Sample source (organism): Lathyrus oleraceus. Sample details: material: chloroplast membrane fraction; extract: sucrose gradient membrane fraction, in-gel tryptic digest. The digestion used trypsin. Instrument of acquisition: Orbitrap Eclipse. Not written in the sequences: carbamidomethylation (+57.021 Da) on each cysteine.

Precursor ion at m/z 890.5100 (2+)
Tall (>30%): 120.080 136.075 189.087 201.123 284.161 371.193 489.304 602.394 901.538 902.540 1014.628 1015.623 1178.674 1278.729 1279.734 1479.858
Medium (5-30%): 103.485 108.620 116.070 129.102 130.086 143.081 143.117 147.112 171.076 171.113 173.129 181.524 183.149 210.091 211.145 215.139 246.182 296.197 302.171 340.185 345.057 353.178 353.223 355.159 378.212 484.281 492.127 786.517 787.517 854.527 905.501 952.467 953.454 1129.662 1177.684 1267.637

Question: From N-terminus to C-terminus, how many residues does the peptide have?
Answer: 17 residues in total.

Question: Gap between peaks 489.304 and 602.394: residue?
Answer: A residue mass of 113.084, that of leucine or isoleucine (L/I), matches the observed gap of 113.090.

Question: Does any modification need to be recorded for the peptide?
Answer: No, none.

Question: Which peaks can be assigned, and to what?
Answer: 147.11 is y1, 246.18 is y2, 489.30 is y5, 602.39 is y6, 786.52 is y8, 901.54 is y9, 1014.63 is y10, 1177.68 is y11, 1278.73 is y12, 189.09 is b2, 302.17 is b3, 129.10 is y1-H2O, 130.09 is y1-NH3, 171.08 is b2-H2O, 284.16 is b3-H2O, 371.19 is b4-H2O, 484.28 is b5-H2O, 136.08 is Y immonium, 902.54 is y9 isotope

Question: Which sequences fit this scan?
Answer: STISITYLDAILGSVVK
How sure: near certain

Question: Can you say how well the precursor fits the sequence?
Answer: Calc. m/z 890.5088, error +1.4 ppm.

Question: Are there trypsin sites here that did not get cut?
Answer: None present.